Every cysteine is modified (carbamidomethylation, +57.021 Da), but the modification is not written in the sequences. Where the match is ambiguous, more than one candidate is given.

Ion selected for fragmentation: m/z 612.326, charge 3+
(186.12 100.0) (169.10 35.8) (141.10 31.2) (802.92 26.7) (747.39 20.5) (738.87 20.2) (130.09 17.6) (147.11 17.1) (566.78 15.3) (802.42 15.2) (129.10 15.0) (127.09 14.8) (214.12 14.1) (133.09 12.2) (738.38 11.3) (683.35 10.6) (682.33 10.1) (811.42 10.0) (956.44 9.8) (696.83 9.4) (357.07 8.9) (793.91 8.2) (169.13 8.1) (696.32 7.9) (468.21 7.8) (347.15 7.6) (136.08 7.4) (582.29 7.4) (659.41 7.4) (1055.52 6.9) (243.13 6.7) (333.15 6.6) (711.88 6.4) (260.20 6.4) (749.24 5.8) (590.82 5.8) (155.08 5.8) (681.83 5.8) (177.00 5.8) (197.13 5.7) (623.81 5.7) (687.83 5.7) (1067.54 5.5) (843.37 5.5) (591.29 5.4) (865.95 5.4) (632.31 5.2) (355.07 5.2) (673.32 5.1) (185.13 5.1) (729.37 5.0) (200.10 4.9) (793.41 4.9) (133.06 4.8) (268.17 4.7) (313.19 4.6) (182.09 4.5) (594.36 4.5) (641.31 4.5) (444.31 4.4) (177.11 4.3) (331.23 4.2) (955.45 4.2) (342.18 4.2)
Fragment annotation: [(147.11, "y1"), (260.20, "y2"), (331.23, "y3"), (444.31, "y4"), (659.41, "y6"), (1067.54, "y9"), (590.82, "y10++"), (711.88, "y12++"), (747.39, "y13++"), (811.42, "y14++"), (214.12, "b2"), (342.18, "b3"), (129.10, "y1-H2O"), (130.09, "y1-NH3"), (582.29, "y10-NH3++"), (738.38, "y13-H2O++"), (738.87, "y13-NH3++"), (802.42, "y14-H2O++"), (802.92, "y14-NH3++"), (186.12, "a2"), (185.13, "AL internal"), (200.10, "QA internal"), (243.13, "LE internal"), (313.19, "QAL internal")]
Top hit: NVQALEIELQSQLALK + a potassium ion in place of a proton (+37.956 Da) (site open)
Chance of being right: 90%
Competing matches: none close
Protein match: Keratin, type I cytoskeletal 10 (KRT10, P13645)
Protein positions: 371-386
Species: Homo sapiens
Neutral mass: 1833.956 Da

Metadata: The sample analysed here came from Plasmodium falciparum 3D7. Peptides were generated by digestion with trypsin. How were the spectra acquired? On Q Exactive HF, using HCD.